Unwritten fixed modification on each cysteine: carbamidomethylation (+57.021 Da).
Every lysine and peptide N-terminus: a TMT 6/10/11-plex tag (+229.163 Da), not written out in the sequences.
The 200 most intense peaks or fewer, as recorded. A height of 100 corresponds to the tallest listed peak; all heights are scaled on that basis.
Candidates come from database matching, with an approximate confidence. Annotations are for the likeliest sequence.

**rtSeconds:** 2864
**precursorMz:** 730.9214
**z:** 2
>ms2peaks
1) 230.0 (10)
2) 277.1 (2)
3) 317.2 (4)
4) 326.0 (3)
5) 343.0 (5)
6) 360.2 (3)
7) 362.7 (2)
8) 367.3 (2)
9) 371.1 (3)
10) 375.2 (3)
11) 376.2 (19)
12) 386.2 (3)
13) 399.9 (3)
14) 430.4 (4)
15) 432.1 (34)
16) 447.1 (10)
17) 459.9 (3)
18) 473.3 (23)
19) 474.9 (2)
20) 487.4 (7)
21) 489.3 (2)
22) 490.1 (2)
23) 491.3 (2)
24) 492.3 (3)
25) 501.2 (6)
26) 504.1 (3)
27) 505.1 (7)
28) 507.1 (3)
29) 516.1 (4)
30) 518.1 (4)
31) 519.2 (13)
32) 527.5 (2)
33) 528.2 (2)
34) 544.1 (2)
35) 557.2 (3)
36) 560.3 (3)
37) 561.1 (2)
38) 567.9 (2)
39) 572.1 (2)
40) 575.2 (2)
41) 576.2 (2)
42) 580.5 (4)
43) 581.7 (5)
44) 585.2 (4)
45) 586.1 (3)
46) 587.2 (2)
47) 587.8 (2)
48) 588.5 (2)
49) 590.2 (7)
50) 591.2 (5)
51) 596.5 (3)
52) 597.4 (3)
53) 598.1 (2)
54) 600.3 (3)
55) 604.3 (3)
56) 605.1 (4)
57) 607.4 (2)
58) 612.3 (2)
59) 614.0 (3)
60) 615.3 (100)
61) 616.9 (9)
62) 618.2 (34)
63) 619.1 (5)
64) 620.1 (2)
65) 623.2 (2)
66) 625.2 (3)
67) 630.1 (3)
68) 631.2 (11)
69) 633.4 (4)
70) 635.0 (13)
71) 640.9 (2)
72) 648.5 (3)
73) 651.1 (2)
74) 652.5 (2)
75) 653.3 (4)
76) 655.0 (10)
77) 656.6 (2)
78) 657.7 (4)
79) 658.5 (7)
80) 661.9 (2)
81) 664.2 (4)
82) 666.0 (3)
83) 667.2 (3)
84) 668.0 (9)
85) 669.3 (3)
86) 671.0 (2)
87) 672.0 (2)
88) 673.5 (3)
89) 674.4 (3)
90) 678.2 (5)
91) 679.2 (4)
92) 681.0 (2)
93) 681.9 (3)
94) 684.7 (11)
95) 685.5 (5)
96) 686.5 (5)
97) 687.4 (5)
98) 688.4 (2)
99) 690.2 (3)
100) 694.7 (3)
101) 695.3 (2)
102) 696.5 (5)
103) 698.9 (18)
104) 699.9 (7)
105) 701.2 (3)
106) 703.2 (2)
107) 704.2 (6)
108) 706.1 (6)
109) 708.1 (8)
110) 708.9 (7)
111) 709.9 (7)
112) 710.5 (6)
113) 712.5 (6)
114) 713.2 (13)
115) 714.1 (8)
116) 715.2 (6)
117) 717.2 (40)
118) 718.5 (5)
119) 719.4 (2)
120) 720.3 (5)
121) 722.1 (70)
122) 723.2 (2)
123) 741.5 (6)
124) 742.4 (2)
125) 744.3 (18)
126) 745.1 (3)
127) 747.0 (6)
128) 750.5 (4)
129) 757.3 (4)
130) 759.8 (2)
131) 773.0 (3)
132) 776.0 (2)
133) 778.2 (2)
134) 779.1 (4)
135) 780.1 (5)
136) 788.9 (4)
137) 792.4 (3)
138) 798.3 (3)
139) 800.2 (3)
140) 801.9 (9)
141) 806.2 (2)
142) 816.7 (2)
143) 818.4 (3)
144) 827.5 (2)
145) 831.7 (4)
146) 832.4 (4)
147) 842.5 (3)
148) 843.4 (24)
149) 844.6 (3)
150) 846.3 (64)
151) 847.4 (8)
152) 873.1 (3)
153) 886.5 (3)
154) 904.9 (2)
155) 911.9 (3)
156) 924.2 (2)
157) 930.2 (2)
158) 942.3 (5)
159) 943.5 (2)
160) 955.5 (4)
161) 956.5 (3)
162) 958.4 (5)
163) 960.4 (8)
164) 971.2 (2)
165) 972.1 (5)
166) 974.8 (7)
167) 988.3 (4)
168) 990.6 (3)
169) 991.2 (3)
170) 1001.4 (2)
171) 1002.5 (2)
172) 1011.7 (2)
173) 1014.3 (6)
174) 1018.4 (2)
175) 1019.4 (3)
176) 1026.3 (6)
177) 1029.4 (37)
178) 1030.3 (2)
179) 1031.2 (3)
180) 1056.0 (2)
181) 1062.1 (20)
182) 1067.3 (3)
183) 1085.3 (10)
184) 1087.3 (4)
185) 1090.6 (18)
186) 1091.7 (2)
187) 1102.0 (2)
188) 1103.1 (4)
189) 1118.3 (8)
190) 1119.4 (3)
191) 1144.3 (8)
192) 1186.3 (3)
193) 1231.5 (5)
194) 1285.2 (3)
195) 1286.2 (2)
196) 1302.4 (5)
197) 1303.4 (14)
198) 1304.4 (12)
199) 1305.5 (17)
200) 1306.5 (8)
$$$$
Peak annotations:
m/z 376.2: y(1)
m/z 432.1: b(2)
m/z 447.1: y(2)
m/z 519.2: b(3)
m/z 615.3: y(4)
m/z 618.2: b(4)
m/z 619.1: b(4) M+1
m/z 717.2: b(5)
m/z 722.1: parent-H2O 2+
m/z 744.3: y(5)
m/z 745.1: y(5) M+1
m/z 843.4: y(6)
m/z 844.6: y(6) M+1
m/z 846.3: b(6)
m/z 847.4: b(6) M+1
m/z 1014.3: b(8)
m/z 1029.4: y(8)
m/z 1030.3: y(8) M+1
m/z 1085.3: b(9)
Best candidate: SDSVVEPAAK, probability 99%
Modified residues: only the fixed ones
Chemical formula: C58[13C]8H111N13[15N]2O21
Mass error: -0.4 ppm
Share of listed intensity explained: 38%
From protein: Villin-1 (Vil1, Q62468)
Protein positions: 241-250
Species: Mus musculus
Neutral mass: 1459.828 Da
Peptide ends: one end was not made by the enzyme
Order taken from the database: S1-D2, P7-A8

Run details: In terms of species, the sample is from Mus musculus. Jejunal tissue lysed by bead-beating, trypsin digested, TMT 6-plex labelled, C18 nanoLC 120 min gradient, Orbitrap Fusion Lumos with MS2 and MS3 (SPS) acquisition. Sample conditions: material: jejunal tissue. Proteolytic enzyme: trypsin. Instrument and fragmentation method: Orbitrap Fusion Lumos, CID. Fragment tolerance: 0.5 m/z.